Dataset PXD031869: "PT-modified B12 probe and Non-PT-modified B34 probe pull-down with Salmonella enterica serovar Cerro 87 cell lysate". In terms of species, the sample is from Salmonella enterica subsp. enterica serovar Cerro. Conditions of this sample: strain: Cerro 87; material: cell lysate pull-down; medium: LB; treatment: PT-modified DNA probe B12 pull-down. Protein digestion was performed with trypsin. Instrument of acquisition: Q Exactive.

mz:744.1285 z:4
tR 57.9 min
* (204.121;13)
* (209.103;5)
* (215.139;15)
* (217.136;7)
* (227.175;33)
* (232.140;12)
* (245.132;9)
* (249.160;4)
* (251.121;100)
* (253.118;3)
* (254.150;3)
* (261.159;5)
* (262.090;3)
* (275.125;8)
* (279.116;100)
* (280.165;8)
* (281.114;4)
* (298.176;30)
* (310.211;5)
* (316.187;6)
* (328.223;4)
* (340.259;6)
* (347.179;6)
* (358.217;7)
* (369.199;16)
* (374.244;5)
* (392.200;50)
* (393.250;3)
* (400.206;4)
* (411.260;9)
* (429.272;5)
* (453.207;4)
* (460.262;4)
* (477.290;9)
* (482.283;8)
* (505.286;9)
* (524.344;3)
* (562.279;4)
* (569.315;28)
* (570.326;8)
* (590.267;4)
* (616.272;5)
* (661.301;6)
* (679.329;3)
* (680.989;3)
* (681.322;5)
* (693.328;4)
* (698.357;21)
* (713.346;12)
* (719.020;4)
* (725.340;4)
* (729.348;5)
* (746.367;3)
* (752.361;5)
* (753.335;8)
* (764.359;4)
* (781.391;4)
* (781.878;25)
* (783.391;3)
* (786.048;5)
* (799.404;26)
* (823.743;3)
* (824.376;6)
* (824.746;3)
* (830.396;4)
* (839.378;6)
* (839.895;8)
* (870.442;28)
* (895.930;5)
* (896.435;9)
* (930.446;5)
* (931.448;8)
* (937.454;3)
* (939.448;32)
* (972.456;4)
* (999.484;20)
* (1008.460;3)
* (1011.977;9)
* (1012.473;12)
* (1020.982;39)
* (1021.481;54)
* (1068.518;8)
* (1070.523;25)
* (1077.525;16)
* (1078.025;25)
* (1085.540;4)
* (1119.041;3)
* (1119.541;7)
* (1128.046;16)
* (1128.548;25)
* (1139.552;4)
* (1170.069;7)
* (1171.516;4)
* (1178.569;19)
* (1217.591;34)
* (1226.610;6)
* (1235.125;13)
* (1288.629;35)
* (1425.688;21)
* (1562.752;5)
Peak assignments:
ion	m/z
y2 +GR	232.14
y3 +H	369.20
y4 +L	482.28
y5 +S	569.32
y6 +E	698.36
y7 +T	799.40
y7²⁺	400.21
y8 +A	870.44
y9 +E	999.48
y10 +A	1070.52
y11 +F	1217.59
y12 +A	1288.63
y13 +H	1425.69
y13²⁺	713.35
y14 +H	1562.75
y14²⁺	781.88
y16²⁺ +LD	895.93
y17²⁺ +S	939.45
y18²⁺ +Y	1020.98
y18³⁺	680.99
y19²⁺ +L	1077.53
y20²⁺ +T	1128.05
y20³⁺	752.36
y21²⁺ +T	1178.57
y21³⁺	786.05
y22³⁺ +L	823.74
b2 +FM	279.12
b3 +L	392.20
b4 +I	505.29
y7-H2O	781.39
y17-H2O²⁺	930.45
y18-H2O²⁺	1011.98
y18-NH3²⁺	1012.47
y19-H2O²⁺	1068.52
y20-H2O²⁺	1119.04
y20-NH3²⁺	1119.54
a2	251.12
a4	477.29
int HA	209.10
int LT	215.14
int ML-CO	217.14
int LI	227.18
int ML	245.13
int HH	275.13
int LTT-H2O	298.18
int ILT-H2O	310.21
int LTT	316.19
int ILT	328.22
int LIL	340.26
int MLI	358.22
int ILTT	429.27
int SLDH	453.21
y18³⁺+i	681.32
y16²⁺+i	896.44
y18²⁺+i	1021.48
y19²⁺+i	1078.03
y20²⁺+i	1128.55
Ranked matches: {"FMLILTTLYSLDHHAFAEATESLHGR": "high, 99%"}
Formula: C135H205N35O39S
Monoisotopic mass: 2972.4855 Da
Mass error: -0.2 ppm
Matched intensity: 82%
Bond coverage: 22 of 25
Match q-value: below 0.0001
Order not fixed by the main ion series: F1-M2, L11-D12, G25-R26